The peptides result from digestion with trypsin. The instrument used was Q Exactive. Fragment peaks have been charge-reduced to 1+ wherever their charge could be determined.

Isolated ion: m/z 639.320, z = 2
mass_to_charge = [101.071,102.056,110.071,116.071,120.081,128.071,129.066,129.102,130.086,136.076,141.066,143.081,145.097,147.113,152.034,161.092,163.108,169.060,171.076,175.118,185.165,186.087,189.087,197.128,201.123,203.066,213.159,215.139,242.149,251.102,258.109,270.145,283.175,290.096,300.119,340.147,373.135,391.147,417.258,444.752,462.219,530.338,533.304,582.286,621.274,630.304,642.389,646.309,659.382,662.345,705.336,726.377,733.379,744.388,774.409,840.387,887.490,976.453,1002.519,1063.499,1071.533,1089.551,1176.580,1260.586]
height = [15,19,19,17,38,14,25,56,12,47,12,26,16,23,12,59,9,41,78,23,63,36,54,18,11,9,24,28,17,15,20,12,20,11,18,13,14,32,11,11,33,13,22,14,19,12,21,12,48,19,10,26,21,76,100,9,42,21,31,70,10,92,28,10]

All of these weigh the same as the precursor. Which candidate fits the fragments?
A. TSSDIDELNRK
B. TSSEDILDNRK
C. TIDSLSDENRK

It is A, TSSDIDELNRK. Count of matched b and y ions: 11 for A, 6 for B and 5 for C.

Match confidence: very high
Fragment ions: {"immonium E": 102.056, "y1-H2O": 129.102, "y1-NH3": 130.086, "y1": 147.113, "a2": 161.092, "b2-H2O": 171.076, "b2": 189.087, "b3-H2O": 258.109, "internal-SSD": 290.096, "b4-H2O": 373.135, "b4": 391.147, "y3": 417.258, "y4": 530.338, "y5": 659.382, "y6": 774.409, "y7": 887.490, "y8": 1002.519, "y9-H2O": 1071.533, "y9": 1089.551, "y10": 1176.580}